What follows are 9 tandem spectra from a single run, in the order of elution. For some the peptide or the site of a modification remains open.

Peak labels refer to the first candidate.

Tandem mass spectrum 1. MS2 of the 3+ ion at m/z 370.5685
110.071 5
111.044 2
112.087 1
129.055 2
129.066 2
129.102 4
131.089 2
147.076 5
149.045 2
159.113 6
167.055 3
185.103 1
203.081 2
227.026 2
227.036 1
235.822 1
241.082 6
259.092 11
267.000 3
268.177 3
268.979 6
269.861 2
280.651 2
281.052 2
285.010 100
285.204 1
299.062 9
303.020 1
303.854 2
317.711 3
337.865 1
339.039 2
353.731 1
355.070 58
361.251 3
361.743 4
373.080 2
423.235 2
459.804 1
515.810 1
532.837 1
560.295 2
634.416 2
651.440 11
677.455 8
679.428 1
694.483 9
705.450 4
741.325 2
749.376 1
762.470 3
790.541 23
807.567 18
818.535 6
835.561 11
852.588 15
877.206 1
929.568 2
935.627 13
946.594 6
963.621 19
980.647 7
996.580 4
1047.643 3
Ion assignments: 147.076 (y1); 285.204 (b2); 651.440 (b5); 361.743 (b6^2); 835.561 (b7); 963.621 (b8); 129.066 (y1-H2O); 268.177 (b2-NH3); 634.416 (b5-NH3); 317.711 (b5-NH3^2); 705.450 (b6-NH3); 818.535 (b7-NH3); 946.594 (b8-NH3); 807.567 (a7); 935.627 (a8); 112.087 (imm. R-NH3)
Best hit: KRLPRALQQ (0.95)
Chemical formula: C48H88N18O12; Precursor error: +0.7 ppm

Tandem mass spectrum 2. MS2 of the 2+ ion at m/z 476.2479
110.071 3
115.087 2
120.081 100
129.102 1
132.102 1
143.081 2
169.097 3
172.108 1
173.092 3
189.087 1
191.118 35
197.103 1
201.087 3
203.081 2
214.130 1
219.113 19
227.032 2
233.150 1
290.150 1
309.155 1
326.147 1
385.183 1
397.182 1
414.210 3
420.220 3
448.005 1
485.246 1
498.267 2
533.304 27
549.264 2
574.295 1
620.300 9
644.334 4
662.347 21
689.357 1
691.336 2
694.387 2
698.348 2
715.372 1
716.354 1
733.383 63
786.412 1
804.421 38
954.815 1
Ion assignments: 132.102 (y1); 233.150 (y2); 533.304 (y5); 662.347 (y6); 733.383 (y7); 804.421 (y8); 219.113 (b2); 290.150 (b3); 644.334 (y6-H2O); 715.372 (y7-H2O); 716.354 (y7-NH3); 786.412 (y8-H2O); 191.118 (a2); 115.087 (int(AA-CO)); 143.081 (int(AA)); 173.092 (int(AE-CO)); 189.087 (int(ST)); 201.087 (int(AE)); 214.130 (int(GR)); 414.210 (int(AEGR)); 120.081 (imm. F)
Best hit: FAAEGRSTL (0.98)
Chemical formula: C41H66N12O14; Precursor error: -0.9 ppm

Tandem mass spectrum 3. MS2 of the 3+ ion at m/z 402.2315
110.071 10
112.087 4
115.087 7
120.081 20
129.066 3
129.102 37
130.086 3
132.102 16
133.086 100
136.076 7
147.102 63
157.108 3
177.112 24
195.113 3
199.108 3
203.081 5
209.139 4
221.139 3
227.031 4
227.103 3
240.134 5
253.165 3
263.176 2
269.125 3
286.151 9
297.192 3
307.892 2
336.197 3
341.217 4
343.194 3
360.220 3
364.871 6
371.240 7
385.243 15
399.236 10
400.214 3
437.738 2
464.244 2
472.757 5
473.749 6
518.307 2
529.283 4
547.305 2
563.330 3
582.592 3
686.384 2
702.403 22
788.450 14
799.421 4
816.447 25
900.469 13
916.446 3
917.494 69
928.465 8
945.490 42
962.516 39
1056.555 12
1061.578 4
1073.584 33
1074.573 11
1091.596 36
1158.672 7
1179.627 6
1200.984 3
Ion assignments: 132.102 (y1); 286.151 (b2); 399.236 (b3); 702.403 (b5); 816.447 (b6); 945.490 (b7); 1073.584 (b8); 269.125 (b2-NH3); 343.194 (b5-NH3^2); 799.421 (b6-NH3); 400.214 (b6-NH3^2); 928.465 (b7-NH3); 464.244 (b7-H2O^2); 1056.555 (b8-NH3); 371.240 (a3); 788.450 (a6); 917.494 (a7); 112.087 (imm. R-NH3); 120.081 (imm. F)
Best hit: REIFRNEKL (0.95)
Chemical formula: C53H89N17O15; Precursor error: +0.2 ppm

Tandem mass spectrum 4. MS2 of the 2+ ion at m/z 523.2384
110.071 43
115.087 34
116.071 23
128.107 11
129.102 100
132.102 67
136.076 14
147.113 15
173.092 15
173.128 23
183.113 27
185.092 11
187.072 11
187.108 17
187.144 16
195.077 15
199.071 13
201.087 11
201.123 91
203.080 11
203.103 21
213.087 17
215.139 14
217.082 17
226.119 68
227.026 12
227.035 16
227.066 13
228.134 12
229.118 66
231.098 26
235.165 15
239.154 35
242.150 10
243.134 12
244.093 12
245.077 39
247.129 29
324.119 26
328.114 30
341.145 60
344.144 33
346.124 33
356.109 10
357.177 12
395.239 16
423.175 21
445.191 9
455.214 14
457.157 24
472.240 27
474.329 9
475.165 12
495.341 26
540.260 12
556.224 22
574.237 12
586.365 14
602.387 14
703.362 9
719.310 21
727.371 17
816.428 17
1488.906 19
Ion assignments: 132.102 (y1); 247.129 (y2); 472.240 (y4); 229.118 (b2); 344.144 (b3); 574.237 (b5); 357.177 (y3-H2O); 455.214 (y4-NH3); 556.224 (b5-H2O); 201.123 (a2); 328.114 (int(DET-H2O)); 341.145 (int(PQD)); 346.124 (int(DET)); 475.165 (int(EDET))
Best hit: VEDETPQDL (0.80); SEDELPQDI (0.10)
Different peptides fit this precursor.

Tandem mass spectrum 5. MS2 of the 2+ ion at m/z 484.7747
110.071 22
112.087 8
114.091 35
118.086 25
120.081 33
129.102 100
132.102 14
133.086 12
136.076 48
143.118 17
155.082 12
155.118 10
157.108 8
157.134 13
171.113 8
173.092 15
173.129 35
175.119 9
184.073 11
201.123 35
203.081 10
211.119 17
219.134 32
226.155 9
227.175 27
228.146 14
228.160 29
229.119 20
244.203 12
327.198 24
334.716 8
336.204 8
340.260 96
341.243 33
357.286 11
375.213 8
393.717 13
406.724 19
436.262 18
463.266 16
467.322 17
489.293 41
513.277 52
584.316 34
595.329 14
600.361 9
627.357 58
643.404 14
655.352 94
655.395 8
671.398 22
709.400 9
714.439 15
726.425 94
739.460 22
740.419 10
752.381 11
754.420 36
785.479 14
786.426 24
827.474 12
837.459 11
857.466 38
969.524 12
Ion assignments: nothing assigned
Best hit: not identified

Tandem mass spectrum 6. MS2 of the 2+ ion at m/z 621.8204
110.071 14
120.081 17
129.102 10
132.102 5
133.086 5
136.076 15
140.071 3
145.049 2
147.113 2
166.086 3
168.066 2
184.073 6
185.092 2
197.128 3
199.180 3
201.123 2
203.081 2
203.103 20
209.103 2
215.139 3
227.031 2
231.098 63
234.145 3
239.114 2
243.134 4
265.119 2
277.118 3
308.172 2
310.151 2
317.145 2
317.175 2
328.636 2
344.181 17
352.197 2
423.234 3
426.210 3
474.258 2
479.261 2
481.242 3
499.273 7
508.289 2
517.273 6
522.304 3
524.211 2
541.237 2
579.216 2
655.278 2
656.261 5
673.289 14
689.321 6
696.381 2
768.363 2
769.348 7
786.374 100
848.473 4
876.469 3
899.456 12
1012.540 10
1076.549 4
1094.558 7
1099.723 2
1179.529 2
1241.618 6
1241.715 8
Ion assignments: 132.102 (y1); 517.273 (y4); 689.321 (y6); 786.374 (y7); 899.456 (y8); 1012.540 (y9); 231.098 (b2); 344.181 (b3); 768.363 (y7-H2O); 769.348 (y7-NH3); 203.103 (a2); 215.139 (int(EL-CO)); 243.134 (int(EL)); 426.210 (int(PGDR)); 541.237 (int(PGDRD)); 655.278 (int(PGDRDN))
Best hit: TELLPGDRDNL (0.98)
Chemical formula: C52H87N15O20; Precursor error: +0.9 ppm

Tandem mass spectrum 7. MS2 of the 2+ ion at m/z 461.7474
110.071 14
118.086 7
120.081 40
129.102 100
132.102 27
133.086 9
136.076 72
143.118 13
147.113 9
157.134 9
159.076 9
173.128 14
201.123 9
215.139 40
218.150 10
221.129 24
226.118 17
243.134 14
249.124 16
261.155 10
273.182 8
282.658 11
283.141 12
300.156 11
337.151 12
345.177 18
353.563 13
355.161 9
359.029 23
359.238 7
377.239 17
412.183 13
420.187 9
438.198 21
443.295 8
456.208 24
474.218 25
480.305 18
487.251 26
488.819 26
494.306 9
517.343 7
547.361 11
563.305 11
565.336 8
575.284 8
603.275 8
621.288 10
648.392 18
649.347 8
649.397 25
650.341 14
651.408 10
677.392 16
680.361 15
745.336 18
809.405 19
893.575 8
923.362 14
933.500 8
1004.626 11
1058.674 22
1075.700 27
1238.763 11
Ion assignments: 132.102 (y1); 565.336 (y5); 680.361 (y6); 809.405 (y7); 243.134 (b2); 215.139 (a2); 120.081 (imm. F)
Best hit: IEDKTFGL (0.80)

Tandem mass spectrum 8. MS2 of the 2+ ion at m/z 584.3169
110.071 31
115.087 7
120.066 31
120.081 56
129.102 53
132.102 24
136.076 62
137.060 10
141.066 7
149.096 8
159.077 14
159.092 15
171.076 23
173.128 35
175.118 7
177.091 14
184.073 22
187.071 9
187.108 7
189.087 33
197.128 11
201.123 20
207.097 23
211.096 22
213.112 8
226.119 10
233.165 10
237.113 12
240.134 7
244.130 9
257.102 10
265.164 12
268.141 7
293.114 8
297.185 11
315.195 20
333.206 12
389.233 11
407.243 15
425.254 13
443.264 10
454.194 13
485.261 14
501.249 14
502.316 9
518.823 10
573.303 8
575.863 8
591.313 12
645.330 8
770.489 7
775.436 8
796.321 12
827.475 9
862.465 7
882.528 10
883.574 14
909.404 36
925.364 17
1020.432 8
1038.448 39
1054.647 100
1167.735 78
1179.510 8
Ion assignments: 120.066 (y1); 207.097 (y2); 201.123 (b2); 591.313 (b5); 775.436 (b7); 862.465 (b8); 189.087 (y2-H2O); 573.303 (b5-H2O); 173.128 (a2); 120.081 (imm. F)
Best hit: SLDKFLASVST (0.90)
Chemical formula: C52H86N12O18; Precursor error: +0.8 ppm

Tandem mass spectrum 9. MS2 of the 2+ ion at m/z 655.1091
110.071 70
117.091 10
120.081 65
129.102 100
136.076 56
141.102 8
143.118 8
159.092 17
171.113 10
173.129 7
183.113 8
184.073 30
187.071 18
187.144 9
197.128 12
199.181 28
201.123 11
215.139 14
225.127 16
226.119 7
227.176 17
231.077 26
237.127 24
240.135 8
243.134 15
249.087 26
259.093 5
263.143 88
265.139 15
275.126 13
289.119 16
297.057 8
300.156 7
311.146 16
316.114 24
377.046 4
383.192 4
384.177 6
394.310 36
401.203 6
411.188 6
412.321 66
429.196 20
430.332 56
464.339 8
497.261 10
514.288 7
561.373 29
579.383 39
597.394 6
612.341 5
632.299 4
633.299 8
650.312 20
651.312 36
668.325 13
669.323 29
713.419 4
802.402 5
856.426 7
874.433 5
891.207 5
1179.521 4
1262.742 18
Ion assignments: nothing assigned
Best hit: not identified

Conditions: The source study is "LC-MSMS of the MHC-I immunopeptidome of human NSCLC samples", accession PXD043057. This one is from Homo sapiens. Sample conditions: material: lung tumor tissue; clinical group: non-small cell lung carcinoma; extract: MHC class I immunoprecipitation (W6/32), eluted peptides. The peptides were measured without protease digestion. MS/MS acquired on orbitrap.